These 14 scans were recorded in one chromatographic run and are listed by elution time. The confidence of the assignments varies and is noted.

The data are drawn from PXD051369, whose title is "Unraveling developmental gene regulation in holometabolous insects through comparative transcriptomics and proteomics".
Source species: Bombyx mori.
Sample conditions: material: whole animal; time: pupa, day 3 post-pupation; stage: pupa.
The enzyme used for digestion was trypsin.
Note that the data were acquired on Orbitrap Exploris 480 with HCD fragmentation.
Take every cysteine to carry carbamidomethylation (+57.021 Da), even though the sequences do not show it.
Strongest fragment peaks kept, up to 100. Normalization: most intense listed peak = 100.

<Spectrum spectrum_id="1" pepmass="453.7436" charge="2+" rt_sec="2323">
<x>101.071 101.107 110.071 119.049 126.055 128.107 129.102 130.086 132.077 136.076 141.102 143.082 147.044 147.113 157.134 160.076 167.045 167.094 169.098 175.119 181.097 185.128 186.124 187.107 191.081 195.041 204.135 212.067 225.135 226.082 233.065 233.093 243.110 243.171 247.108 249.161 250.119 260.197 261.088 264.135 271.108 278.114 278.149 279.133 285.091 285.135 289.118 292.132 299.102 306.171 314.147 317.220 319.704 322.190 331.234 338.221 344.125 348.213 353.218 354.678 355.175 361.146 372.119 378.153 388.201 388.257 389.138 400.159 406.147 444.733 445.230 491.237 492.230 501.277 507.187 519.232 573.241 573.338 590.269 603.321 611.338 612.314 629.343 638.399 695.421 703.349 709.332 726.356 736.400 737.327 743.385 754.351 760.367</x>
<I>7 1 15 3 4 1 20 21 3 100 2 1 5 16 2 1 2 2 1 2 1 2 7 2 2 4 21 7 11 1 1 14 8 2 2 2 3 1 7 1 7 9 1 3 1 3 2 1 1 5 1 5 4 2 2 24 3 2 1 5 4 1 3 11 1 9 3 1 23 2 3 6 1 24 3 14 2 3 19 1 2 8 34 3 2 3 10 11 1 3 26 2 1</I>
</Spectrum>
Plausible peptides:
1) N(-nh3)NGHIALGK (35%)
2) NN(-nh3)GHIALGK (35%)
Interpreted peaks (first sequence): y1 147.113, y2 204.135, y3 317.220, y4 388.257, y6 638.399, y6 2+ 319.704, y7 695.421, y7 2+ 348.213, b2 212.067, b4 406.147, b5 519.232, b6 590.269, b7 703.349, b8 760.367, y1-H2O 129.102, y1-NH3 130.086, y2-H2O 186.124, y2-NH3 187.107, b2-NH3 195.041, b6-NH3 573.241, a4 378.153, a5 491.237, p-NH3 2+ 445.230, int(HIA) 322.190, K immonium 101.107, H immonium 110.071

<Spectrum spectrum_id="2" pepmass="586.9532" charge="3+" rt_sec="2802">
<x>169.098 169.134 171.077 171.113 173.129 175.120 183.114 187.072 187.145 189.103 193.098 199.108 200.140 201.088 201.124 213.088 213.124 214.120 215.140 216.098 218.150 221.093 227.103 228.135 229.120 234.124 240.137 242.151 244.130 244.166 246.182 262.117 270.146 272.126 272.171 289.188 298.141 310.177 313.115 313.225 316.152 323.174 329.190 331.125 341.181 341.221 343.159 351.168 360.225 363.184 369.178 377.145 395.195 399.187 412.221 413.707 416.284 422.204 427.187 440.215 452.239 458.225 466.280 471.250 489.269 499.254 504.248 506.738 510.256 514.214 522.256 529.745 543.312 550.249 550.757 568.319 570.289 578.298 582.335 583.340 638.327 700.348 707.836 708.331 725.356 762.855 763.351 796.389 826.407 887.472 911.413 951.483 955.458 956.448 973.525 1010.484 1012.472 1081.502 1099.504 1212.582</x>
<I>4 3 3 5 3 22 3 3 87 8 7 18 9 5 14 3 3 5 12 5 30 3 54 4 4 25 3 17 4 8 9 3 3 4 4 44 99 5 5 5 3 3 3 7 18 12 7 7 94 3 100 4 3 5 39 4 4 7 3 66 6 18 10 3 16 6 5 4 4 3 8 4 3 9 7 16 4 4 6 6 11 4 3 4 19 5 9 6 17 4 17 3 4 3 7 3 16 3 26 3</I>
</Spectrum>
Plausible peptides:
1) TLQSDISGETSGDYKR as its M+2 isotope (99%)
Monoisotopic mass: 1755.8275 Da | Taxon: Bombyx mori
Interpreted peaks: y1 175.120, y3 466.280, y5 638.327, y6 725.356, y6 2+ 363.184, y7 826.407, y7 2+ 413.707, y8 955.458, y9 1012.472, y9 2+ 506.738, y10 1099.504, y10 2+ 550.249, y11 1212.582, y13 2+ 707.836, b2 215.140, y6-NH3 708.331, y10-H2O 1081.502, y14-H2O 2+ 762.855, y14-NH3 2+ 763.351, b4-H2O 412.221, a2 187.145, int(SDI-H2O) 298.141, int(QSD-H2O) 313.115, int(SDI) 316.152, int(QSD) 331.125

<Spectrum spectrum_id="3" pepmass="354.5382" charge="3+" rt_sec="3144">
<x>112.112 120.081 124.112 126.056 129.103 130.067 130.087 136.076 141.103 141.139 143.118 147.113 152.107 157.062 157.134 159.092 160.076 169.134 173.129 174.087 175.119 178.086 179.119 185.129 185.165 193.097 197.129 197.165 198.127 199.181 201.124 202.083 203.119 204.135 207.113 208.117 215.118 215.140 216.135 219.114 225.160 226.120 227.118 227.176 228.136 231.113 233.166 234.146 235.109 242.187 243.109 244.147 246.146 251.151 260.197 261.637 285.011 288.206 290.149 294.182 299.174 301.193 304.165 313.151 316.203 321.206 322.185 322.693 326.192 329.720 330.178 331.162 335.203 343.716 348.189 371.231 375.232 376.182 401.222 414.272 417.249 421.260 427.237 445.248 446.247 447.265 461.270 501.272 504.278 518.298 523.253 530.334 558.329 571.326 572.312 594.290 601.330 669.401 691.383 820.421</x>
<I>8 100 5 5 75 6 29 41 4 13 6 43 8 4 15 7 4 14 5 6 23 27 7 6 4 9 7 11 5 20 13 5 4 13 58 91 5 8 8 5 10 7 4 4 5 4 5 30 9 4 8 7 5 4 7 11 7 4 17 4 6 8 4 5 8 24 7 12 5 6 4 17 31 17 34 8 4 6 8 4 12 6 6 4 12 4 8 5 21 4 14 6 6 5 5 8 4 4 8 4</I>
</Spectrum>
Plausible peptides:
1) KLEFT(-h2o)INSK (90%)
Monoisotopic mass: 1060.5917 Da
Interpreted peaks: y1 147.113, y2 234.146, y3 348.189, y4 461.270, y6 691.383, y7 820.421, b2 242.187, b3 371.231, b4 518.298, b5 601.330, y1-H2O 129.103, y1-NH3 130.087, y2-H2O 216.135, y3-H2O 330.178, y3-NH3 331.162, b2-NH3 225.160, b4-NH3 501.272, F immonium 120.081

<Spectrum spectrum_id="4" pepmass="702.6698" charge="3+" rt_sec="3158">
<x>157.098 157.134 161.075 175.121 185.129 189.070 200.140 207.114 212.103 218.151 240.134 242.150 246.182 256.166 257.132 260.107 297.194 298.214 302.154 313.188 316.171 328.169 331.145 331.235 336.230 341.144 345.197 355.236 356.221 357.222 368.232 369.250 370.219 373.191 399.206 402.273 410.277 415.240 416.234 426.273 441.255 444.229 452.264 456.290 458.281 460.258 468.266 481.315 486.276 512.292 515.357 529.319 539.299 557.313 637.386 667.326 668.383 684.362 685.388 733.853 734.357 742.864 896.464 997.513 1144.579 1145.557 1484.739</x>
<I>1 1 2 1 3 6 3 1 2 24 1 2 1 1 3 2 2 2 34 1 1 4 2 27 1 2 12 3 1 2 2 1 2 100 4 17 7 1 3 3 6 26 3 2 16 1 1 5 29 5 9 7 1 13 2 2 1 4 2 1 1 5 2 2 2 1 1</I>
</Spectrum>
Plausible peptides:
1) VGTESFPNEFTSGDGKPAHK as its M+1 isotope (90%)
Monoisotopic mass: 2103.9861 Da | Taxon: Bombyx mori
Interpreted peaks: y4 452.264, y6 637.386, y9 896.464, y10 997.513, y11 1144.579, y14 2+ 742.864, b2 157.098, y14-H2O 2+ 733.853, y14-NH3 2+ 734.357, b3-H2O 240.134

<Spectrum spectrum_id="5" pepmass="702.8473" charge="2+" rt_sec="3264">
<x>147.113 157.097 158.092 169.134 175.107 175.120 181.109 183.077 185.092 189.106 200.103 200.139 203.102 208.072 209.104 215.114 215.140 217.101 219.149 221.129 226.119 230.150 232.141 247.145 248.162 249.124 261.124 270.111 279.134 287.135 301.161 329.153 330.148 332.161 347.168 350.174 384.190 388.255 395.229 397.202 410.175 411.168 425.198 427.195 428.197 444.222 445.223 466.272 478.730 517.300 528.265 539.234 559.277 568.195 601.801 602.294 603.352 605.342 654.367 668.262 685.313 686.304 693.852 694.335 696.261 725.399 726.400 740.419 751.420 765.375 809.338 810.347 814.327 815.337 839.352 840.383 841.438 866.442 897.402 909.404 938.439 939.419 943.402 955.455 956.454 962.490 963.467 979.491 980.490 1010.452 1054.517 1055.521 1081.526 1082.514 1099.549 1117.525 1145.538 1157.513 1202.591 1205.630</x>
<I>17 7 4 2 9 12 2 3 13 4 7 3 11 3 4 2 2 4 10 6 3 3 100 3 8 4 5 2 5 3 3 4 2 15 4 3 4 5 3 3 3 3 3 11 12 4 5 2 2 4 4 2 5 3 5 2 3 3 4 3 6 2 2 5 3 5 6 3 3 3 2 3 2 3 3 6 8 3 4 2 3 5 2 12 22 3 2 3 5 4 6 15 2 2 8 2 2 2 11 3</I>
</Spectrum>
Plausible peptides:
1) TTFVDDAHEAGLK as its M+1 isotope (99%)
Monoisotopic mass: 1402.6729 Da | Taxon: Bombyx mori
Interpreted peaks: y1 147.113, y4 388.255, y5 517.300, y6 654.367, y7 725.399, y9 955.455, y10 1054.517, b2 203.102, b3 350.174, y9-NH3 938.439, b2-H2O 185.092, b3-H2O 332.161, a2 175.107, y7 M+1 726.400, y9 M+1 956.454, y10 M+1 1055.521

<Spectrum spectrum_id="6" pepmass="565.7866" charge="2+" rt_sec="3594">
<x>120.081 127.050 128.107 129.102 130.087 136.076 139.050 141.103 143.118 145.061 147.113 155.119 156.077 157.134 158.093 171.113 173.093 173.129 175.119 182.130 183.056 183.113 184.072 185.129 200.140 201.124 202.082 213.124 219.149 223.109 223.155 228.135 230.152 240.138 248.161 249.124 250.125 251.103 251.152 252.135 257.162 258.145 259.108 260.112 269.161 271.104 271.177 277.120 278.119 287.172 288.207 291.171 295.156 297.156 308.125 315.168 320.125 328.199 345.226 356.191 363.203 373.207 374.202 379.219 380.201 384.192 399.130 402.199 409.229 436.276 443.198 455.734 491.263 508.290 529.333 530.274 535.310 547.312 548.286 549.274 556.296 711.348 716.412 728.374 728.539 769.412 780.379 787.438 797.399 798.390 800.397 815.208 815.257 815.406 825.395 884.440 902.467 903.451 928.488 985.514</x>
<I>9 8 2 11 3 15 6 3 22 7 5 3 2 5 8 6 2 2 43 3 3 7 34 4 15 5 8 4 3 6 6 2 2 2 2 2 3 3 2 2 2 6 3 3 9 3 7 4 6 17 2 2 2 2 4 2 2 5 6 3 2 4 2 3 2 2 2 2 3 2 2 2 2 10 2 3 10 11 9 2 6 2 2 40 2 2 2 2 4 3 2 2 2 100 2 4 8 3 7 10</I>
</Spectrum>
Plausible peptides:
1) GSGLSYGYGIR as its M+1 isotope (99%)
Monoisotopic mass: 1128.5564 Da | Taxon: Bombyx mori
Interpreted peaks: y1 175.119, y2 288.207, y3 345.226, y4 508.290, y6 728.374, y7 815.406, y8 928.488, y9 985.514, b2 145.061, b3 202.082, b4 315.168, b5 402.199, y1-NH3 158.093, y2-NH3 271.177, y3-NH3 328.199, y4-NH3 491.263, y5-NH3 548.286, y6-NH3 711.348, y7-H2O 797.399, b2-H2O 127.050, b3-H2O 184.072, b4-H2O 297.156, b5-H2O 384.192, a4 287.172, a5 374.202, int(GL-CO) 143.118, int(GL) 171.113, int(LS-CO) 173.129, int(LS-H2O) 183.113, int(LS) 201.124, int(SY-CO) 223.109, int(SY) 251.103, int(SGL) 258.145, int(SYG) 308.125, Y immonium 136.076

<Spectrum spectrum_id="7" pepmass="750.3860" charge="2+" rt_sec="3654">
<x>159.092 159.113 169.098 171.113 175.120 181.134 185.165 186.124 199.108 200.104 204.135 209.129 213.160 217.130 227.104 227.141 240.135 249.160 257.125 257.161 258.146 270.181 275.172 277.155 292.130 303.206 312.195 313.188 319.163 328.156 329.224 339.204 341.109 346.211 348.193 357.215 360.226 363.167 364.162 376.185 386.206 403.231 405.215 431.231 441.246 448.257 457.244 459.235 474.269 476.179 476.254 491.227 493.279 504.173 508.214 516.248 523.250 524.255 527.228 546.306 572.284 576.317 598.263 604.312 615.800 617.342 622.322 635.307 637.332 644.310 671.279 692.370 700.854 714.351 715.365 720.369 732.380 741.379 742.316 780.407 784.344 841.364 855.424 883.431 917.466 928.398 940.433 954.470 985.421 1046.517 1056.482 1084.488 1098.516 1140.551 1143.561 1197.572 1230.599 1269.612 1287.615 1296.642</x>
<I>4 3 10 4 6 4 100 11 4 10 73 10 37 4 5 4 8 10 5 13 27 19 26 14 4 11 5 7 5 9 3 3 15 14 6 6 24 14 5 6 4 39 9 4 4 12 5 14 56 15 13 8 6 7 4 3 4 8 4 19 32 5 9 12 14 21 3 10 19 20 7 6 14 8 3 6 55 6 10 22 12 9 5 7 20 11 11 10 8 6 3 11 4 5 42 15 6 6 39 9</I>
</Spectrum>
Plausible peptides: no reliable match

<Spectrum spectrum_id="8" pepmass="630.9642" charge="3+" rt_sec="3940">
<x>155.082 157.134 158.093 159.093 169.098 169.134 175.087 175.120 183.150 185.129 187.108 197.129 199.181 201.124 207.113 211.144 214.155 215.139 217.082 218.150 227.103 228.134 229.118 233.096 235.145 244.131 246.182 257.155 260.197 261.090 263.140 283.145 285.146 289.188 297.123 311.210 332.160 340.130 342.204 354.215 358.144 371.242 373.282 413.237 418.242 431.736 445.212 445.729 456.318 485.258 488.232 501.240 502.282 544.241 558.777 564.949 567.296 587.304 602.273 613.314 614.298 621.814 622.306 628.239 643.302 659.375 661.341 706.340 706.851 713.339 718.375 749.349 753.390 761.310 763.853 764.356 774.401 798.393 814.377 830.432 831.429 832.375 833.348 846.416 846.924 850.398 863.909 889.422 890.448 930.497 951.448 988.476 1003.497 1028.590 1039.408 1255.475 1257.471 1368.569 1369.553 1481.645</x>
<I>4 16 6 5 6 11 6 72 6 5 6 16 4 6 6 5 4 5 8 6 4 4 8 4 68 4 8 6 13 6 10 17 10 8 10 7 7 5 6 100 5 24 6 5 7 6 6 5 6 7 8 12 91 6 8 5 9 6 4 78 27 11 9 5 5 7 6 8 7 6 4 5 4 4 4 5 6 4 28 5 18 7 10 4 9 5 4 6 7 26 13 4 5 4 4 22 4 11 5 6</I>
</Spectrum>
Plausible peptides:
1) YVTDYDGDRSTEDLLK as its M+1 isotope (85%)
Monoisotopic mass: 1888.8691 Da
Interpreted peaks: y2 260.197, y3 373.282, y10 2+ 567.296, y12 2+ 706.340, y13 2+ 763.853, y14 2+ 814.377, y15 2+ 863.909, b2 263.140, y10-NH3 2+ 558.777, a2 235.145, y13 2+ M+1 764.356

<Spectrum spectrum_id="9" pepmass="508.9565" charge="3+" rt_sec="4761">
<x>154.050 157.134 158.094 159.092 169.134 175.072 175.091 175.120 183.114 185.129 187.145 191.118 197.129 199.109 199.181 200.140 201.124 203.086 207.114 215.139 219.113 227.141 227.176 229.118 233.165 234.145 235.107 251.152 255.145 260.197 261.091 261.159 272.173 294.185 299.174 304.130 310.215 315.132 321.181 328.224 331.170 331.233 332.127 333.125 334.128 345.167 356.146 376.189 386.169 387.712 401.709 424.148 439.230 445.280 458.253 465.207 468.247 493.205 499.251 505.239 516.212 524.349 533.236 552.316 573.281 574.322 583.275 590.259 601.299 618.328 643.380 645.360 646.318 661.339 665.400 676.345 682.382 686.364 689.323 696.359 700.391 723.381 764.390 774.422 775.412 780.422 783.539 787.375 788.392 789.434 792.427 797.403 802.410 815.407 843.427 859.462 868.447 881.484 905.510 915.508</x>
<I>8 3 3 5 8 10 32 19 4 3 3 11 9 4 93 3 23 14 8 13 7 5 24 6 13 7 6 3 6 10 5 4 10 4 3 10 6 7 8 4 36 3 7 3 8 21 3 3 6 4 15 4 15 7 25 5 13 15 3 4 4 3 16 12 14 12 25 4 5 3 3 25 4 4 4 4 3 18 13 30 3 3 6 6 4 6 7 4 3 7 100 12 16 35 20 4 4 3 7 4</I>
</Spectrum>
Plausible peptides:
1) GKLTGSVTDLITYR as its M+1 isotope (60%)
Interpreted peaks: y1 175.120, y3 439.230, y4 552.316, y5 665.400, y6 780.422, y7 881.484, b7 643.380, b9 859.462, y1-NH3 158.094

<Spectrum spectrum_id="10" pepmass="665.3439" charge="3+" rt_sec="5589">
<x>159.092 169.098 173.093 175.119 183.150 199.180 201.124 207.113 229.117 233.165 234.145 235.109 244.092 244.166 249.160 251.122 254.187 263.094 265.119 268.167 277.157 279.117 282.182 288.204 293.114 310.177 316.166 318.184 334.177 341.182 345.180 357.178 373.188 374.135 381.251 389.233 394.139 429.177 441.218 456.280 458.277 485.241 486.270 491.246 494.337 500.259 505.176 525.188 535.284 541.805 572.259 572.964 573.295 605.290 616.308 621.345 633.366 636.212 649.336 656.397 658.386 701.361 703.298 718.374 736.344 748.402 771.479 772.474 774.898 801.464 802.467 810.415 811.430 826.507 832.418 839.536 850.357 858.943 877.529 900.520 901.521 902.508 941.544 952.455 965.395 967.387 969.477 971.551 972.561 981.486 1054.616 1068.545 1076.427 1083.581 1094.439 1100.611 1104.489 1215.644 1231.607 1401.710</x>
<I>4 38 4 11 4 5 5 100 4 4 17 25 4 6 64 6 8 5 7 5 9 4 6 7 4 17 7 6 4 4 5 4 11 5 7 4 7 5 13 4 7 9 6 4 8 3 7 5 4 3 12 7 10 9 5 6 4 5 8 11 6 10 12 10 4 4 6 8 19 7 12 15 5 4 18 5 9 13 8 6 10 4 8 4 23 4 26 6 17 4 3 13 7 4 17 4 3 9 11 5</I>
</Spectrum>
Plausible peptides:
1) YIPAFGLYVHNLNQESK as its M+1 isotope (99%)
Monoisotopic mass: 1992.0105 Da | Taxon: Bombyx mori
Interpreted peaks: y2 234.145, y4 491.246, y5 605.290, y6 718.374, y7 832.418, y8 969.477, y8 2+ 485.241, y9 1068.545, y10 1231.607, y10 2+ 616.308, y12 1401.710, y12 2+ 701.361, y13 2+ 774.898, y14 2+ 810.415, y15 2+ 858.943, y15 3+ 572.964, b2 277.157, b6 649.336, y3-H2O 345.180, y3-H2O 2+ 173.093, y8-NH3 952.455, a2 249.160, a6 621.345, int(IPA) 282.182, int(PAF) 316.166, int(FGL) 318.184, int(GLY) 334.177, int(PAFG) 373.188, int(PAFGL) 486.270, y15 3+ M+1 573.295

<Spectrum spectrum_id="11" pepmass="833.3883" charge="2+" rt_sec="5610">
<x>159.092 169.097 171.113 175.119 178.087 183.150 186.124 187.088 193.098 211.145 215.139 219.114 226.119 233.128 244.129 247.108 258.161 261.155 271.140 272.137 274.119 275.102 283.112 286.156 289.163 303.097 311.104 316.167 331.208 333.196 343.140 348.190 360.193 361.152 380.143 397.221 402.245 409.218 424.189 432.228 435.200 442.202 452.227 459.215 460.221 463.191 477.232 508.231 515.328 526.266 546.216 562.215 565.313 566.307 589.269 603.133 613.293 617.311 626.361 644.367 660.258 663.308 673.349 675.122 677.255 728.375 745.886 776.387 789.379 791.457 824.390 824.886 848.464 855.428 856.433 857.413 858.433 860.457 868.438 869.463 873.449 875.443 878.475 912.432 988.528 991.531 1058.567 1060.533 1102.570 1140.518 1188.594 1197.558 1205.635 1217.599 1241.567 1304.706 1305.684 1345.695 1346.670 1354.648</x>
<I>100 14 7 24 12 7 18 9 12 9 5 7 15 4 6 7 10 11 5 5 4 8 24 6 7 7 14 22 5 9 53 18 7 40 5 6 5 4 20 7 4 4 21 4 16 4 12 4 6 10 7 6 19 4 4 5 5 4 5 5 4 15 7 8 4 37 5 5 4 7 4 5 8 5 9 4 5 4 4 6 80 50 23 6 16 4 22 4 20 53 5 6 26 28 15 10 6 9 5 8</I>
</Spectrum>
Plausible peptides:
1) M(ox)YLTPMTWSEAYR as its M+1 isotope (30%)
Interpreted peaks: y1 175.119, y3 409.218, y7 912.432, y9 1140.518, y10 1241.567, y11 1354.648, b2 311.104, b3 424.189, b2-CH4SO 247.108, b3-CH4SO 360.193, a2 283.112, W immonium 159.092

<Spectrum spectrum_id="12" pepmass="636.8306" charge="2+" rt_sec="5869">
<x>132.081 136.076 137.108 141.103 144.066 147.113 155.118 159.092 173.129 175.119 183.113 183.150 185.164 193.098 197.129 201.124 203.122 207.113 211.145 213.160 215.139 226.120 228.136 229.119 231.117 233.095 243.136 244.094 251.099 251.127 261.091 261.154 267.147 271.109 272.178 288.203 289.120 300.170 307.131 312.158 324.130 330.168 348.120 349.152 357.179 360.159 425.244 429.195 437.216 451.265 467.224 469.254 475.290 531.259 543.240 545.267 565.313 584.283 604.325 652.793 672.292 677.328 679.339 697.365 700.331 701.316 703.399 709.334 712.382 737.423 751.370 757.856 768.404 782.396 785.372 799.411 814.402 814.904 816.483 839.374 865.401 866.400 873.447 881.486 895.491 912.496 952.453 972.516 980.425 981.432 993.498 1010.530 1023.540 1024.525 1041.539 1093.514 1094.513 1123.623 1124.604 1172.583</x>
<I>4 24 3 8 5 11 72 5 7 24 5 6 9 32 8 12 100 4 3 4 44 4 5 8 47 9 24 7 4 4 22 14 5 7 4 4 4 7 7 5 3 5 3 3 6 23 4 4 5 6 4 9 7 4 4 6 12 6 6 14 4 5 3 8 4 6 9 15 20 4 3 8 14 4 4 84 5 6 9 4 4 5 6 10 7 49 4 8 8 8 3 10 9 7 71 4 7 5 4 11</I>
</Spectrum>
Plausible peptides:
1) VMEISFNYLR as its M+1 isotope (99%)
Monoisotopic mass: 1270.6380 Da | Taxon: Bombyx mori
Interpreted peaks: y1 175.119, y2 288.203, y3 451.265, y4 565.313, y5 712.382, y6 799.411, y7 912.496, y8 1041.539, y9 1172.583, b2 231.117, b3 360.159, a2 203.122, int(IS-CO) 173.129, int(IS-H2O) 183.113, int(IS) 201.124, int(EI-CO) 215.139, int(ME-CO) 233.095, int(EI) 243.136, int(ME) 261.091, int(EIS-H2O) 312.158, int(EIS) 330.168, int(SFN) 349.152, Y immonium 136.076

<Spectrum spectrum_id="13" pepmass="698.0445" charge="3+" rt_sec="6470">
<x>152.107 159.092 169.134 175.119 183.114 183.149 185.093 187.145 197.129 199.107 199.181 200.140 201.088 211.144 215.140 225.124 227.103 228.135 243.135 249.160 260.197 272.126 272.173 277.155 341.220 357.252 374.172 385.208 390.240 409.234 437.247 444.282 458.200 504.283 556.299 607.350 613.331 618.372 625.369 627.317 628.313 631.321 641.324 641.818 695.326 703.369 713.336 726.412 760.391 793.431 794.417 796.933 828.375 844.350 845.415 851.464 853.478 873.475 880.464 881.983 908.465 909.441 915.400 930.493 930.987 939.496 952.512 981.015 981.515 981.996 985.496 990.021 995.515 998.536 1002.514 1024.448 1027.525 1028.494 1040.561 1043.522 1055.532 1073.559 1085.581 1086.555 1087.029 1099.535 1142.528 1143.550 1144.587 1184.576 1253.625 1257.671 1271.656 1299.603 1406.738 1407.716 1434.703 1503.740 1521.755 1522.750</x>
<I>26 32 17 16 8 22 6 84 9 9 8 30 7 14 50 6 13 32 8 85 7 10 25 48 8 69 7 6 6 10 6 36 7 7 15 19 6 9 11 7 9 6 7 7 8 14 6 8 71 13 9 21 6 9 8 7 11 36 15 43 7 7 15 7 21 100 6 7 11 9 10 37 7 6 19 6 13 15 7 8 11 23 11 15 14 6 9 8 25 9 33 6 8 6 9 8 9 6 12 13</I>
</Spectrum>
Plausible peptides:
1) LTNGLGK(ac)IPEFSWYSPIK (65%)
Interpreted peaks: y2 260.197, y3 357.252, y4 444.282, y5 607.350, y6 793.431, y7 880.464, y8 1027.525, y10 1253.625, y10 2+ 627.317, y16 2+ 939.496, y17 2+ 990.021, b2 215.140, b7 726.412, y12-NH3 2+ 760.391, y15-H2O 2+ 873.475, y16-H2O 2+ 930.493, y16-NH3 2+ 930.987, y17-H2O 2+ 981.015, y17-NH3 2+ 981.515, b2-H2O 197.129, b16-NH3 2+ 908.465, a2 187.145, int(IP-CO) 183.149, int(SP) 185.093, int(PE-CO) 199.107, int(GK(ac)-CO) 200.140, int(IP) 211.144, int(PE) 227.103, int(GK(ac)) 228.135, int(LGK(ac)) 341.220, int(PEF) 374.172, W immonium 159.092

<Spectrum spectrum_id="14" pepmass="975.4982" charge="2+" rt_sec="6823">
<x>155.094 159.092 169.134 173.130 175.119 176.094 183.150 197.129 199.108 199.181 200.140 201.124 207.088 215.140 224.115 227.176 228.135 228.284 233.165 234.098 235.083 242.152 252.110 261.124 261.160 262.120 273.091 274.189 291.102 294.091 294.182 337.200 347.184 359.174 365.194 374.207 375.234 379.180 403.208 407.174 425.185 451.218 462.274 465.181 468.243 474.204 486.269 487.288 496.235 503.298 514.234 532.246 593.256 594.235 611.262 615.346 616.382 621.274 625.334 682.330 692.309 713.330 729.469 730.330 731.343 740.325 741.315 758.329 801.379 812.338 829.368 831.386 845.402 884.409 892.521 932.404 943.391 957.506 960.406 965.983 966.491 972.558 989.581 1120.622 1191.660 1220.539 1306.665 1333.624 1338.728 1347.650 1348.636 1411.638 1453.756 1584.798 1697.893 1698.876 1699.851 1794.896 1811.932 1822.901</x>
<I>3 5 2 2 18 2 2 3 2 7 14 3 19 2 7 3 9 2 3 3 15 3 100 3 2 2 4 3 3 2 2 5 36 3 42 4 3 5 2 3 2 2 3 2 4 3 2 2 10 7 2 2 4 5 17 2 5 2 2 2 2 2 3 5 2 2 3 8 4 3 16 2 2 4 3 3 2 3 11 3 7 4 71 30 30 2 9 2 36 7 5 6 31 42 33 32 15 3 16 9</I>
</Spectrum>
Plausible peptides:
1) HNIMDFAMPYLIQTVR as its M+1 isotope (99%)
Monoisotopic mass: 1947.9699 Da | Taxon: Bombyx mori
Interpreted peaks: y1 175.119, y2 274.189, y3 375.234, y4 503.298, y5 616.382, y6 729.469, y7 892.521, y8 989.581, y9 1120.622, y10 1191.660, y11 1338.728, y12 1453.756, y13 1584.798, y14 1697.893, y15 1811.932, b2 252.110, b3 365.194, b4 496.235, b5 611.262, b6 758.329, b7 829.368, b8 960.406, b10 1220.539, b11 1333.624, y4-NH3 486.269, y8-NH3 972.558, y15-NH3 1794.896, b2-H2O 234.098, b2-NH3 235.083, b3-H2O 347.184, b5-H2O 593.256, b5-NH3 594.235, b6-H2O 740.325, b6-NH3 741.315, b7-NH3 812.338, b8-NH3 943.391, a2 224.115, a3 337.200, a4 468.243, a7 801.379, p-H2O 2+ 965.983, p-NH3 2+ 966.491, int(TV-CO) 173.130, int(LI-CO) 199.181, int(NI-CO) 200.140, int(TV) 201.124, int(LI) 227.176, int(NI) 228.135, int(IQ) 242.152, int(PY) 261.124, int(NIM) 359.174, int(PYL) 374.207, int(MDFA) 465.181, int(NIMD) 474.204